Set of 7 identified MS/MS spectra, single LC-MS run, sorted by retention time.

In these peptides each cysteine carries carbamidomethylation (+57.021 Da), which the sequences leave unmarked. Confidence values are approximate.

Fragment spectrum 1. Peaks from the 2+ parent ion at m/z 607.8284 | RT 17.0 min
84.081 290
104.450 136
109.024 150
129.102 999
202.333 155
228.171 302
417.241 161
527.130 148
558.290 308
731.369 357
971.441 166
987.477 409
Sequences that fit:
#1 VKQQAQDLER [0.90]
What each peak is:
987.48  y8
731.37  y6
558.29  y9^2+
228.17  b2
84.08  imm(K-NH3)
417.24  y3

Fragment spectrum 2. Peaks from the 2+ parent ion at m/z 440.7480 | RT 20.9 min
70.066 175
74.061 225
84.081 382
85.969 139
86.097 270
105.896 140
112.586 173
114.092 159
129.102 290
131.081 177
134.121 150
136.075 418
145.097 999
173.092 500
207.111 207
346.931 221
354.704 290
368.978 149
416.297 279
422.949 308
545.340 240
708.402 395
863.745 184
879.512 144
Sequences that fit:
#1 TAYELRK [0.98]
What each peak is:
145.10  a2
173.09  b2
136.08  imm(Y)
708.40  y5
84.08  imm(K-NH3)
354.70  y5^2+
129.10  y1-H2O
416.30  y3
86.10  imm(L/I)
545.34  y4
74.06  a1

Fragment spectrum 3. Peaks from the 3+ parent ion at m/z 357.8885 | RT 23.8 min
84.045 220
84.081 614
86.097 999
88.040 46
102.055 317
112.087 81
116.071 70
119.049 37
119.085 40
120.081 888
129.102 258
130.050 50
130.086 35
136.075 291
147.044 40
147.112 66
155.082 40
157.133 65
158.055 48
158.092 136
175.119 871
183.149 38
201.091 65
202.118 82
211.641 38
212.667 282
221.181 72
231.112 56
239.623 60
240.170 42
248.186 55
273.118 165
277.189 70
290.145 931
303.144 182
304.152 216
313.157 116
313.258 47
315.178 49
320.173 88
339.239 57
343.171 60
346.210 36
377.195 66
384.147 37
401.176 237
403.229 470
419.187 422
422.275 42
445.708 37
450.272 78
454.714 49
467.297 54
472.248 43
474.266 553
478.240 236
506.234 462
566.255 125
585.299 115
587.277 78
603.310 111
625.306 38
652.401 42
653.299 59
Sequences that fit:
#1 KKVLEAIDR [0.99]
What each peak is:
86.10  imm(L/I)
290.15  y2
175.12  y1
84.08  imm(K-NH3)
474.27  y4
403.23  y3
102.06  imm(E)
129.10  b2^2+
84.05  imm(E-H2O)
273.12  y2-NH3
158.09  y1-NH3
585.30  y5-H2O
603.31  y5
202.12  y3^2+
112.09  imm(R-NH3)
339.24  b3-NH3
88.04  imm(D)
240.17  b2-NH3
652.40  b6-NH3
Apparently also in the isolation window: YRGEFEDR, charge 3, m/z 357.83; its peaks: b2 320.17, b3 377.20, y3 419.19, b4 506.23, y4 566.26, b5 653.30

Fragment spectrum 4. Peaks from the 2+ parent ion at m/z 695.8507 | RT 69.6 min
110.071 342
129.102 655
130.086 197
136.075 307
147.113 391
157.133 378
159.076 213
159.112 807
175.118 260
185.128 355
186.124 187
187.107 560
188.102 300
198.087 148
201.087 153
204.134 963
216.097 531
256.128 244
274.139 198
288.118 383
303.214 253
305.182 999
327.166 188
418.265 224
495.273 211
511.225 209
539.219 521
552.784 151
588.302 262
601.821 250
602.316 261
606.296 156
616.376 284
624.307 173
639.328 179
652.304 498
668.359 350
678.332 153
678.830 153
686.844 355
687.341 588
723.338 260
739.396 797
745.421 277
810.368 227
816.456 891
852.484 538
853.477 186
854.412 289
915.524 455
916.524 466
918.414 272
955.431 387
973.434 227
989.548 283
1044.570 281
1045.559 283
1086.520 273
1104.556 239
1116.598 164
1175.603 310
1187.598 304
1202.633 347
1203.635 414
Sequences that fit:
#1 NTADHIASYLTGK [0.99]
What each peak is:
305.18  y3
204.13  y2
739.40  y7
129.10  y1-H2O
687.34  parent-NH3^2+
187.11  y2-NH3
852.48  y8
216.10  b2
539.22  b5
652.30  b6
147.11  y1
955.43  b9-H2O
288.12  TAD internal
157.13  IA-CO internal
686.84  parent-H2O^2+
185.13  IA internal
668.36  y6
110.07  imm(H)
1175.60  y11
136.08  imm(Y)
188.10  a2
989.55  y9
1086.52  b10
588.30  y11^2+
723.34  b7
1104.56  y10
973.43  b9
810.37  b8
418.27  y4
159.08  AS internal
495.27  y9^2+
511.23  a5
130.09  y1-NH3
186.12  y2-H2O
624.31  a6
552.78  y10^2+
198.09  b2-H2O
Apparently also in the isolation window: SVSAEVAEAIEKR, charge 2, m/z 694.87; its peaks: y1 175.12, b3 274.14, y2 303.21, y5 616.38, y6 745.42, y7 816.46, y8 915.52, y9 1044.57, y11 1202.63

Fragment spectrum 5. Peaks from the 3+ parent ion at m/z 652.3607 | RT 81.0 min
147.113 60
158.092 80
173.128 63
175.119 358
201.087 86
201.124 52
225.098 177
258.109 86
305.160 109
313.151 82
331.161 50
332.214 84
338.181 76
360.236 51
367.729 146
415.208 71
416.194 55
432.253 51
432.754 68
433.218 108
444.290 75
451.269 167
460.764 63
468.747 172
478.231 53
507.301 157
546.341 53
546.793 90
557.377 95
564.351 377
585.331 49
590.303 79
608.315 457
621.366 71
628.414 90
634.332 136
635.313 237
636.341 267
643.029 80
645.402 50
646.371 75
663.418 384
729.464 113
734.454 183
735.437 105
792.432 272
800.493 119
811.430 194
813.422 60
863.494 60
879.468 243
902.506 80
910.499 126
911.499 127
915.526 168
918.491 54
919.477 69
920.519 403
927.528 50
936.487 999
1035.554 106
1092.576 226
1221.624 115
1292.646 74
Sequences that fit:
#1 HSIIIVAEGVGSGVEFGKR [0.99]
What each peak is:
936.49  y9
920.52  b9
663.42  b6
564.35  b5
175.12  y1
792.43  y7
636.34  y5
879.47  y8
1092.58  y11
734.45  b7
225.10  b2
468.75  y9^2+
451.27  b4
507.30  y4
367.73  b7^2+
1221.62  y12
1035.55  y10
546.79  y11^2+
201.09  AE internal
258.11  AEG internal
332.21  b6^2+
902.51  b9-H2O
158.09  y1-NH3
338.18  b3
1292.65  y13
919.48  y9-NH3
460.76  b9^2+
173.13  SI-CO internal
863.49  b8
918.49  y9-H2O
546.34  b5-H2O
201.12  SI internal
360.24  y3
432.25  b8^2+
645.40  b6-H2O

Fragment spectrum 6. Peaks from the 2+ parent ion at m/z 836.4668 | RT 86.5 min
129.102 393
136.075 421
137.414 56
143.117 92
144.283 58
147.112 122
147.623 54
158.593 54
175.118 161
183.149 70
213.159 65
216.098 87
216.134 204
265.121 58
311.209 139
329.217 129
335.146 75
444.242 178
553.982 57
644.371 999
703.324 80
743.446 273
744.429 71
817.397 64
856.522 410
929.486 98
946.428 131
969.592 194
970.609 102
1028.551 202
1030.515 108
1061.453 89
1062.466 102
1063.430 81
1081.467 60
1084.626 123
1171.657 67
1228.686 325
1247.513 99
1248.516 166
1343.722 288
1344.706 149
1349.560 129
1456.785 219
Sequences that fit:
#1 SKLDGSDILVPATLSR [0.99]
What each peak is:
644.37  y6
856.52  y8
1228.69  y12
1343.72  y13
743.45  y7
1456.79  y14
216.13  b2
1028.55  b10
969.59  y9
444.24  b4
175.12  y1
311.21  b3-H2O
329.22  b3
1084.63  y10
929.49  b9
703.32  b7
1171.66  y11
213.16  LV internal

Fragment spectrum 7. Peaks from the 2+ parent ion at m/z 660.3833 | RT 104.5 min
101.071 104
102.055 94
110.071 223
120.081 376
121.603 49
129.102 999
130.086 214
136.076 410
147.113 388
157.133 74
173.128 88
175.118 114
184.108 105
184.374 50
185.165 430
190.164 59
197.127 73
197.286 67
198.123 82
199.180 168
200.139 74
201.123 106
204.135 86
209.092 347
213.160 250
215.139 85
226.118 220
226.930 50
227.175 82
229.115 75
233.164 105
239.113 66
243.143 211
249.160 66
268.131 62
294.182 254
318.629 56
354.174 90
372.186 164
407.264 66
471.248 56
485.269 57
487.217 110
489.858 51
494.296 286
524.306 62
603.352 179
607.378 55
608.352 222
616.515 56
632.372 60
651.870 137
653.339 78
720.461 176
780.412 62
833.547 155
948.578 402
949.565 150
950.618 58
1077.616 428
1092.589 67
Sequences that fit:
#1 NKEDILISLFK [0.99]
What each peak is:
129.10  y1-H2O
1077.62  y9
948.58  y8
147.11  y1
120.08  imm(F)
494.30  y4
294.18  y2
226.12  b2-NH3
130.09  y1-NH3
243.14  b2
603.35  y10^2+
720.46  y6
199.18  IL-CO internal
372.19  b3
833.55  y7
651.87  parent-NH3^2+
487.22  b4
201.12  IS internal
102.06  imm(E)
354.17  b3-H2O
173.13  IS-CO internal
227.18  IL internal
229.12  DI internal
407.26  y3
607.38  y5

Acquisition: Source species: Bacillus atrophaeus ATCC 9372. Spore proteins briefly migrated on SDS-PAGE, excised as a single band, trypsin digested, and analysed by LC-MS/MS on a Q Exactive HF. Experimental condition: strain: ATCC 9372; material: spores; extract: SDS-PAGE single band, trypsin digest. Digestion of the proteins employed trypsin. Instrument: Q Exactive HF.